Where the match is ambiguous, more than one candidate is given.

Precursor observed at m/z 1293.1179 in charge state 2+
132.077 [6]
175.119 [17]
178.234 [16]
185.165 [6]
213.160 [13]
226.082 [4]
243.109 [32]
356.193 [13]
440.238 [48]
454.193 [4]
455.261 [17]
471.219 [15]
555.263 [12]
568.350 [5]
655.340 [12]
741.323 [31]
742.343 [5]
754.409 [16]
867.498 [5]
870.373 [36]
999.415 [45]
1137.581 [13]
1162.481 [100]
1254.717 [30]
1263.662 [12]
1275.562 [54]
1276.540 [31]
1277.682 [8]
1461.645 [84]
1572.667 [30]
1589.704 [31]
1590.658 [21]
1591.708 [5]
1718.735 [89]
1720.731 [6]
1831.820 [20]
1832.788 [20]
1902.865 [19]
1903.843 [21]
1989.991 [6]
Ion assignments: 175.119 = y1+; 440.238 = y3+; 555.263 = y4+; 741.323 = y6+; 870.373 = y7+; 999.415 = y8+; 1162.481 = y9+; 1275.562 = y10+; 1461.645 = y11+; 1589.704 = y12+; 1718.735 = y13+; 1831.820 = y14+; 1902.865 = y15+; 213.160 = b2+; 455.261 = b4+; 568.350 = b5+; 754.409 = b7+; 867.498 = b8+; 1572.667 = y12-NH3+; 185.165 = a2+; 243.109 = internal NQ; 356.193 = internal NQL; 471.219 = internal NQLD
Rank 1: LVNQLDALEQWLYEEGEDQHR
Chance of being right: 99%
Modifications: none; Formula: C113H169N31O39; Precursor mass error: +0.7 ppm; Organism: Trichoplusia ni

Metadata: The study's record names Spodoptera frugiperda and Trichoplusia ni. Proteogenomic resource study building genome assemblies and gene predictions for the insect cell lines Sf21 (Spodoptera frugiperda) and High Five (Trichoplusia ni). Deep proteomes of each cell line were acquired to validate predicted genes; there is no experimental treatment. Experimental condition: strain: High Five; material: cells; extract: tryptic peptides, high pH reversed-phase prefractionated; method: MaxQuant Andromeda peak list, HCD FTMS. Proteolytic enzyme: trypsin. Processing: isotope clusters collapsed and converted to charge 1; other peaks left as measured.